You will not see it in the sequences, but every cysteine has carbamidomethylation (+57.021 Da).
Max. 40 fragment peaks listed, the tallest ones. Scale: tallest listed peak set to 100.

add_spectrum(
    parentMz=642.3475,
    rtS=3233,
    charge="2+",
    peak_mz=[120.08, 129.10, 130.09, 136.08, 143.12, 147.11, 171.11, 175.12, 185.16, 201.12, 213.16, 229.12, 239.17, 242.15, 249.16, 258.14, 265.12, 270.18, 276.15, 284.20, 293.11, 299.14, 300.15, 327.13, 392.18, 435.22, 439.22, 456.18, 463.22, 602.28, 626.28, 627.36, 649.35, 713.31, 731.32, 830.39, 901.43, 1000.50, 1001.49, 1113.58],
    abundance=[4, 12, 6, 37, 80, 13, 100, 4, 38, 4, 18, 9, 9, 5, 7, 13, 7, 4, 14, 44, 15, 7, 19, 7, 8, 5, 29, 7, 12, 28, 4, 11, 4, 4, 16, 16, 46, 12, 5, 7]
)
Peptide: AVLVAVEYYEK
Match confidence: confident, 99%
Also possible: nothing close
Modifications: none | Monoisotopic mass: 1282.6809 Da | Mass error: -0.4 ppm | Share of listed intensity explained: 92% | Bonds covered: 9 of 10 | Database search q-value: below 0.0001 | Order not fixed by the main ion series: A1-V2
Ions assigned:
* 171.11 = b(2)
* 143.12 = a(2)
* 901.43 = y(7)
* 284.20 = b(3)
* 185.16 = internal VL-CO
* 136.08 = Imm-Y
* 439.22 = y(3)
* 602.28 = y(4)
* 300.15 = internal AVE
* 213.16 = internal VL
* 830.39 = y(6)
* 731.32 = y(5)
* 293.11 = internal EY
* 276.15 = y(2)
* 258.14 = y(2)-H2O
* 147.11 = y(1)
* 129.10 = y(1)-H2O
* 1000.50 = y(8)
* 463.22 = internal AVEY
* 229.12 = internal VE
* 392.18 = internal VEY
* 299.14 = internal YY-CO
* 1113.58 = y(9)
* 265.12 = internal EY-CO
* 456.18 = internal EYY
* 327.13 = internal YY
* 130.09 = y(1)-NH3
* 201.12 = internal VE-CO
* 713.31 = y(5)-H2O
* 270.18 = internal VAV

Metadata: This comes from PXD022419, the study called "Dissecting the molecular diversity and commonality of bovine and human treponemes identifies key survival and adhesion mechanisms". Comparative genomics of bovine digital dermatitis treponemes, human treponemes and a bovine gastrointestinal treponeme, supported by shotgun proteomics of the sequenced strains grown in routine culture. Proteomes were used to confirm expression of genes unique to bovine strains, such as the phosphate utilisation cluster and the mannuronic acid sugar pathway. Sample conditions: material: cell pellet. Digestion protease: trypsin. Spectra were acquired on Q Exactive.